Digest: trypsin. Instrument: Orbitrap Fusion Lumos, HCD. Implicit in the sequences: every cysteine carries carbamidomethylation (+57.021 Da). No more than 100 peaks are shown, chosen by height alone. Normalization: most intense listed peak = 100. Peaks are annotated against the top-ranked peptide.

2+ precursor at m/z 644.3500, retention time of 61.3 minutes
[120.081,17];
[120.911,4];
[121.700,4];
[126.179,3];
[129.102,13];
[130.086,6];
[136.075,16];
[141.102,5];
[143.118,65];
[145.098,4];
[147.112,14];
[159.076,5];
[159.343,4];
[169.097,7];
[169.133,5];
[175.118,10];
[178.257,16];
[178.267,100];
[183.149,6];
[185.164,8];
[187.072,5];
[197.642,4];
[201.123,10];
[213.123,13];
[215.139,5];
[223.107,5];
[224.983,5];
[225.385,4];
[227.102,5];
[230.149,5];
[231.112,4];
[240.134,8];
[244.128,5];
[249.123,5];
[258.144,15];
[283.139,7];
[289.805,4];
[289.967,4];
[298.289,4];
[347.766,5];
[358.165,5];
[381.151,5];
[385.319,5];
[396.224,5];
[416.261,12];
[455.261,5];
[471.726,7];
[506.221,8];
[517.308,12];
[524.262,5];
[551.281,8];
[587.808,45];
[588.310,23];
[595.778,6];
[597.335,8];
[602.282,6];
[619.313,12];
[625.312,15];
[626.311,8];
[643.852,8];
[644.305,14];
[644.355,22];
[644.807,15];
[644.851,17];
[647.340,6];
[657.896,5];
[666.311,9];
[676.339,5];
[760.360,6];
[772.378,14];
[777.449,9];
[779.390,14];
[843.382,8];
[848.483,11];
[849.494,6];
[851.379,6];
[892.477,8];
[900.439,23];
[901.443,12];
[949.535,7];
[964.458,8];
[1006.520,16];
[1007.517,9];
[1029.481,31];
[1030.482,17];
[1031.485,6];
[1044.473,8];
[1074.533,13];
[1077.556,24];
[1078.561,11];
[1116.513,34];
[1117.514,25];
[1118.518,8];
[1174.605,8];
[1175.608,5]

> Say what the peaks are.
147.112 y(1)+ +K
551.281 y(4)+ +QFE
666.311 y(5)+ +D
779.390 y(6)+ +L
892.477 y(7)+ +L
1006.520 y(8)+ +N
1077.556 y(9)+ +A
1174.605 y(10)+ +P
587.808 y(10)++
396.224 b(4)+
129.102 y(1)-H2O+
130.086 y(1)-NH3+
258.144 y(2)-H2O+
183.149 a(2)+
283.139 PAN internal
120.081 F immonium
588.310 y(10)++ isotope
1007.517 y(8)+ isotope
1078.561 y(9)+ isotope
1175.608 y(10)+ isotope

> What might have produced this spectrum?
LPANLLDQFEK, probable, 90%; or IPANLLDQFEK, unlikely, 10%
Leucine and isoleucine cannot be told apart here.

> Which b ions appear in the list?
b4.

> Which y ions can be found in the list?
y1, y4, y5, y6, y7, y8, y9 and y10.

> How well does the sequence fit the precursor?
Compared with the calculated m/z (644.3508), the error amounts to -1.2 ppm.